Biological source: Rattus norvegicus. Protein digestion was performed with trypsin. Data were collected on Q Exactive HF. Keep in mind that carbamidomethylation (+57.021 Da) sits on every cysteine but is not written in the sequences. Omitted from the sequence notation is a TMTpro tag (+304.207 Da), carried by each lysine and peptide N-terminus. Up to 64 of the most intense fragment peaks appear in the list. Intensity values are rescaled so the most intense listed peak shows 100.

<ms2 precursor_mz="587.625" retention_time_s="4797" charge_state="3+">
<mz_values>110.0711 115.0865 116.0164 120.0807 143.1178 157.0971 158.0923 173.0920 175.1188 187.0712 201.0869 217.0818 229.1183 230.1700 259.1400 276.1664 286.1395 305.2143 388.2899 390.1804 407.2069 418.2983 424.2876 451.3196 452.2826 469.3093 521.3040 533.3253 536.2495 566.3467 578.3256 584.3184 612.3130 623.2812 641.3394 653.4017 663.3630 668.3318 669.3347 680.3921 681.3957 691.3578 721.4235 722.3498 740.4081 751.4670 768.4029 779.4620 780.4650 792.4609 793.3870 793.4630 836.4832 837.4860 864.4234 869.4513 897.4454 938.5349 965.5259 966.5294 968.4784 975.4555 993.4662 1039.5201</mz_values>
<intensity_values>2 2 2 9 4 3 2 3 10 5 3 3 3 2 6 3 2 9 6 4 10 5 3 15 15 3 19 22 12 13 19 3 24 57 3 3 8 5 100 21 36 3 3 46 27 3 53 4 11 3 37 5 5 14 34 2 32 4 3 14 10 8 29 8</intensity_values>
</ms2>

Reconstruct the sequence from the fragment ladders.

Charge 3+ and m/z 587.625 put the neutral mass of the precursor at 1759.853 Da.

y series, C-terminal residue first, counted from water plus a proton (19.018):
y1 175.1188: +156.1010 = R
y2 276.1664: +101.0476 = T
y3 407.2069: +131.0405 = M
y4 536.2495: +129.0426 = E
y5 623.2812: +87.0317 = S
y6 722.3498: +99.0686 = V
y7 793.3870: +71.0372 = A
y8 864.4234: +71.0364 = A
y9 993.4662: +129.0428 = E
From: last y ion; to: whole peptide (MH+); difference: 767.39 = an unread stretch

b ions, from the N-terminus, starting at a proton (1.007):
b1 452.2826: +451.2753 = F with the terminal +304.21
b2 612.3130: +160.0304 = C(+57.02)
b3 669.3347: +57.0217 = G
b4 768.4029: +99.0682 = V
b5 897.4454: +129.0425 = E
b6 968.4784: +71.0330 = A
b7 1039.5201: +71.0417 = A

The sequence assigned to this spectrum is FCGVEAAVSEMTR, and its computed mass is 1759.856 Da.

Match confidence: high
Peak annotations:
  120.0807 imm. F
  157.0971 internal-GV
  158.0923 y1-NH3
  173.0920 internal-EA-CO
  175.1188 y1
  201.0869 internal-EA
  217.0818 internal-SE
  229.1183 internal-VE
  259.1400 y2-NH3
  276.1664 y2
  286.1395 internal-GVE
  305.2143 tag ion
  390.1804 y3-NH3
  407.2069 y3
  424.2876 a1
  452.2826 b1
  536.2495 y4
  584.3184 a2
  612.3130 b2
  623.2812 y5
  641.3394 a3
  669.3347 b3
  722.3498 y6
  740.4081 a4
  768.4029 b4
  793.3870 y7
  864.4234 y8
  869.4513 a5
  897.4454 b5
  968.4784 b6
  975.4555 y9-H2O
  993.4662 y9
  1039.5201 b7